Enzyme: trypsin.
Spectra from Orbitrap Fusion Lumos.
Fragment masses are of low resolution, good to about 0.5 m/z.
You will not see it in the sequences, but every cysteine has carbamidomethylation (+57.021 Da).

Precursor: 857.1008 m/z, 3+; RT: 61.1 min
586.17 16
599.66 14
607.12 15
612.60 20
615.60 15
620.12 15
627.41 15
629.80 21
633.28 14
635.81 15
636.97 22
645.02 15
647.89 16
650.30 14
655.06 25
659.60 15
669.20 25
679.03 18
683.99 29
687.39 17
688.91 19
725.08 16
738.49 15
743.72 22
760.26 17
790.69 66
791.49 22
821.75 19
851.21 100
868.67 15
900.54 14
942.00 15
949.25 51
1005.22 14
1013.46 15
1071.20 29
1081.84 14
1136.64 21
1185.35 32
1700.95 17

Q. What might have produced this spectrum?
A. ISPMDEPVPDSESPFEKVLSPLR
Assignment confidence: confident

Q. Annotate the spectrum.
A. 1185.35 = y10 | 636.97 = y11++ | 900.54 = y16++ | 949.25 = y17++ | 1013.46 = y18++ | 1136.64 = y20++ | 790.69 = y21+++ | 655.06 = b6-H2O | 645.02 = a6 | 1071.20 = y19++ or y9-NH3